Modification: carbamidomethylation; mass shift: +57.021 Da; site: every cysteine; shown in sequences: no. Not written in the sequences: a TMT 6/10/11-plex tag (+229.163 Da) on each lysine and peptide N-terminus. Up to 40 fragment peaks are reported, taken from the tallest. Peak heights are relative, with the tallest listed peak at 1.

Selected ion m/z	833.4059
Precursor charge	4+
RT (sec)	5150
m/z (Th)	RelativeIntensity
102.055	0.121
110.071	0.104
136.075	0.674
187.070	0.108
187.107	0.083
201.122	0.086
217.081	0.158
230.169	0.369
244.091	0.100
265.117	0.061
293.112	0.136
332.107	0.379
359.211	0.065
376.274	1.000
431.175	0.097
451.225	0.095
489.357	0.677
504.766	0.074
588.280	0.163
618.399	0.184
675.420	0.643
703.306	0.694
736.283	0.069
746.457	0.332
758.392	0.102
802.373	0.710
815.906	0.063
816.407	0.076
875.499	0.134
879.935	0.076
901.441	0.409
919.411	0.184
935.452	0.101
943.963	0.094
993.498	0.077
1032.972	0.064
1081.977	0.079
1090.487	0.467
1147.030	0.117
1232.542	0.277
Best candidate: ENDDVVSEDLVQQDVQDLYEAGELK, carrying a sodium ion in place of a proton (+21.982 Da) at an undetermined site (confidence 0.90)
Peak labels:
- y1, 376.27
- y2, 489.36
- y3, 618.40
- y4, 675.42
- y5, 746.46
- y6, 875.50
- y12^2, 815.91
- y13^2, 879.94
- y14^2, 943.96
- y15^2, 993.50
- b1, 359.21
- b3, 588.28
- b4, 703.31
- b5, 802.37
- b6, 901.44
- b9, 1232.54
- y14-NH3^2, 935.45
- int(GE), 187.07
- int(VS), 187.11
- int(SE), 217.08
- int(QD), 244.09
- int(YE-CO), 265.12
- int(YE), 293.11
- int(SED), 332.11
- int(VSED), 431.18
- imm E, 102.06
- imm Y, 136.08
- whole tag, 230.17
- y12^2 isotope, 816.41

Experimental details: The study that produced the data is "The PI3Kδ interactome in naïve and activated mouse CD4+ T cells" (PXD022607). The sample is from Mus musculus. Sample conditions: material: CD4+ T cell blasts; extract: streptavidin affinity purification; mixed: p110δ-AviTag vs control pull-down, unstimulated vs TCR-stimulated. Proteolysis was carried out with trypsin. Recorded with HCD fragmentation (instrument: Q Exactive Plus).